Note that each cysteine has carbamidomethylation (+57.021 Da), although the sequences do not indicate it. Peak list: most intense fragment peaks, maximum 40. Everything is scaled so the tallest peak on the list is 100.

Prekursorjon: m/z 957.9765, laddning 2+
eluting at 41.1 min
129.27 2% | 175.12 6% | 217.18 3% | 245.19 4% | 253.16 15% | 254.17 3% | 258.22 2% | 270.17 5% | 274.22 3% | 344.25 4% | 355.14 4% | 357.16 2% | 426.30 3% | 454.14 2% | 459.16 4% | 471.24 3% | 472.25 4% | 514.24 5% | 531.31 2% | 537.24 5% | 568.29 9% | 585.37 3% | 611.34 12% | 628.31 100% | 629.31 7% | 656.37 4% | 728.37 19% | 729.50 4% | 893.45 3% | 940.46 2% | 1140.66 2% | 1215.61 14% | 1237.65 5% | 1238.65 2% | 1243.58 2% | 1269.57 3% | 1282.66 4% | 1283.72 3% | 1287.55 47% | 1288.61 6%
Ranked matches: {"LRPFVDGTAGASDPPCVR": 0.90}
Formula: C82H131N25O26S; Monoisotopic mass: 1913.9418 Da; Precursor error: -1.7 ppm; Intensity explained: 70%; Backbone bonds with an ion: 6 of 17; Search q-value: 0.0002; Protein: Kinesin-like protein KIF22 (KIF22, Q14807); Residues: 50-67; Observed mass: 1913.938 Da; Residues the ladder does not order: L1-R2, P3-D6, G7-D13, P15-C16
Annotation:
- 175.12: y1
- 274.22: y2
- 531.31: y4
- 628.31: y5
- 270.17: b2
- 728.37: b6
- 1287.55: b13
- 611.34: y5-NH3
- 253.16: b2-NH3
- 1269.57: b13-H2O
- 585.37: a5
- 629.31: y5 13C
- 729.50: b6 13C
- 1288.61: b13 13C

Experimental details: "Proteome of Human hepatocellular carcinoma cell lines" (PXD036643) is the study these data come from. Biological source: Homo sapiens. Cells lysed in T-PER with sonication, FASP trypsin digestion, high-pH reversed-phase tip fractionation into six fractions; nanoLC C18 80-min gradient on Orbitrap Fusion Lumos, DDA with HCD and ion-trap MS2. Sample details: run type: fraction series; strain: HCCLM3; material: cultured cells; health: hepatocellular carcinoma; medium: DMEM with 10% fetal bovine serum; extract: whole-cell lysate tryptic peptides, high-pH reversed-phase fractionated; fraction: 4. Proteins were subjected to digestion with trypsin. Dissociation method: HCD. Fragment masses are of low resolution, good to about 0.5 m/z.